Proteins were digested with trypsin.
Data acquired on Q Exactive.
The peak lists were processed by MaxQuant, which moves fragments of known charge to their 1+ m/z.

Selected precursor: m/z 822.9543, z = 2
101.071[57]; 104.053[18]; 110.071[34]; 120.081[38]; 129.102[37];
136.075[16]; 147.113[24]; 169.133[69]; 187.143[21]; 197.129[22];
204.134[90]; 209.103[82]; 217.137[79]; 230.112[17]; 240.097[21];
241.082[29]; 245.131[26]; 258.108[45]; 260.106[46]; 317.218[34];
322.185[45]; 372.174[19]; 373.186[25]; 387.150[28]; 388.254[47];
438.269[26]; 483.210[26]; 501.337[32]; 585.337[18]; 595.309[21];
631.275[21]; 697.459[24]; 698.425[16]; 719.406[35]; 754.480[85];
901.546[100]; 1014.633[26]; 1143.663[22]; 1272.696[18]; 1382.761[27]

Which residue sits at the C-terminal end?
K, lysine.

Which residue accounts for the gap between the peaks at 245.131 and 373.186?
The interval measures 128.055 and matches glutamine (Q), residue mass 128.059.

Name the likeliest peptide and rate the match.
1. IMQEEIFGPVLAIGK (confident)

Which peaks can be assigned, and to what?
101.071: imm. Q
104.053: imm. M
120.081: imm. F
129.102: y1-H2O
147.113: y1
169.133: int(PV-CO)
197.129: int(PV)
204.134: y2
217.137: a2
230.112: int(QE-CO)
240.097: int(QE-H2O)
245.131: b2
258.108: int(QE)
260.106: int(MQ)
317.218: y3
372.174: int(EEI)
373.186: b3
387.150: int(QEE)
388.254: y4
501.337: y5
631.275: b5
697.459: y7
754.480: y8
901.546: y9
1014.633: y10
1143.663: y11
1382.761: y13-H2O

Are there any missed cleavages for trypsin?
No, none.

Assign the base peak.
The signal at m/z 901.546 is annotated y9: the last 9 residues (FGPVLAIGK), charge 1+.